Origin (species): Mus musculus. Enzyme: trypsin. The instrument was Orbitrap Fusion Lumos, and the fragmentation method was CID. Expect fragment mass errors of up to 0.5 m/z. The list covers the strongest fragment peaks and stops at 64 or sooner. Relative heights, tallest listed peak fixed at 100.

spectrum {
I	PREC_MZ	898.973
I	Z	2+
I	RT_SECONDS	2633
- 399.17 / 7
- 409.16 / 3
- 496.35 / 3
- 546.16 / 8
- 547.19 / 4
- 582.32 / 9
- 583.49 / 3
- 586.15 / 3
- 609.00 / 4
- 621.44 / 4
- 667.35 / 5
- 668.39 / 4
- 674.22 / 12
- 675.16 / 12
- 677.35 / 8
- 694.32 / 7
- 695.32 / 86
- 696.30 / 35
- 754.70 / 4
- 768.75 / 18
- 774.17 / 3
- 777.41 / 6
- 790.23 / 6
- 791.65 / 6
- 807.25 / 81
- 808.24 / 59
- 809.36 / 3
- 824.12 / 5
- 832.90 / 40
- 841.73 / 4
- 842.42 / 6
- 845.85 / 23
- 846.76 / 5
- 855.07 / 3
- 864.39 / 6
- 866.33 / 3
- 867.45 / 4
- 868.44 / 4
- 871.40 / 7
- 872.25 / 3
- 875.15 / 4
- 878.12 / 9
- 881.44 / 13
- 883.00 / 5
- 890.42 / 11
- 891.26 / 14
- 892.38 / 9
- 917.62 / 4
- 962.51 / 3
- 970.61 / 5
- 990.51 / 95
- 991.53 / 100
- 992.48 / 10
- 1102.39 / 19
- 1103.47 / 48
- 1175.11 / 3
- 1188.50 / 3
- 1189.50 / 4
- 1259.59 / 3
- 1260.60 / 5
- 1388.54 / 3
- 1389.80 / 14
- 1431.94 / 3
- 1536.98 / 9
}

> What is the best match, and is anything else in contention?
{"(tmt)-HGGTIPVVPTAEFQD": "99%"}

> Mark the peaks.
| m/z | ion |
|---|---|
| 409.16 | y3 |
| 582.32 | b4 |
| 583.49 | b4+i |
| 667.35 | a5 |
| 677.35 | b5-H2O |
| 695.32 | b5 |
| 696.30 | b5+i |
| 790.23 | y7-NH3 |
| 807.25 | y7 |
| 832.90 | b14(2+) |
| 891.26 | b7 |
| 892.38 | b7+i |
| 962.51 | a8 |
| 990.51 | b8 |
| 1102.39 | y10 |
| 1188.50 | b10 |
| 1259.59 | b11 |